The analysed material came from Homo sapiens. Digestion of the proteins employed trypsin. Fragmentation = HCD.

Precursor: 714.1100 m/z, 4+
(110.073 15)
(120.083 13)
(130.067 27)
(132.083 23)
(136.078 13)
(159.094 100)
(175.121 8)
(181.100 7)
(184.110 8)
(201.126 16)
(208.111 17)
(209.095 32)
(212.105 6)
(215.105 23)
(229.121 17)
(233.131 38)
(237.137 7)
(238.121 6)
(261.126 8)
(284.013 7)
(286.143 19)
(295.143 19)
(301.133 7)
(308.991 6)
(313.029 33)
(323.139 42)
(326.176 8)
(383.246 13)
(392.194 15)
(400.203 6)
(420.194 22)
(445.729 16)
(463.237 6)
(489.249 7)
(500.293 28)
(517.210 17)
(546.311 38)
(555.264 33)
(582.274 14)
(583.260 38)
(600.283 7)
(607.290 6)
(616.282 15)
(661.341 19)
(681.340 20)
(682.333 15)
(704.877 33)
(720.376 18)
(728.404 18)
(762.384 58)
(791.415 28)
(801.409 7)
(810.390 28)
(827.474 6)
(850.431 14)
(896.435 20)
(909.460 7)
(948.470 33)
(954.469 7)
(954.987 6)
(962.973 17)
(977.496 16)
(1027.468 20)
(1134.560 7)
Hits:
1. (-17.03)-QPGGPYVEVPLDRSGIAWWTDYHVK 90%
Error: +6.5 ppm
Share of listed intensity explained: 46%
Cleavages seen: 11 of 24
Protein: Cell cycle control protein 50B (TMEM30B, Q3MIR4)
Measured neutral mass: 2852.411 Da
Residues whose order the peaks leave open: Q1-P2, E8-A17, H23-K25
Explained peaks: imm. H (110.073); imm. Y (136.078); imm. W (159.094); a2 (181.100); b2 (209.095); internal PGG (212.105); a3 (238.121); a4 (295.143); b4 (323.139); internal EVP (326.176); y3 (383.246); internal YHV (400.203); b5 (420.194); internal TDYH (517.210); y4 (546.311); a6 (555.264); b6 (583.260); y5 (661.341); b7 (682.333); y6 (762.384); y13-NH3++ (801.409); y7 (948.470); y8 (1134.560)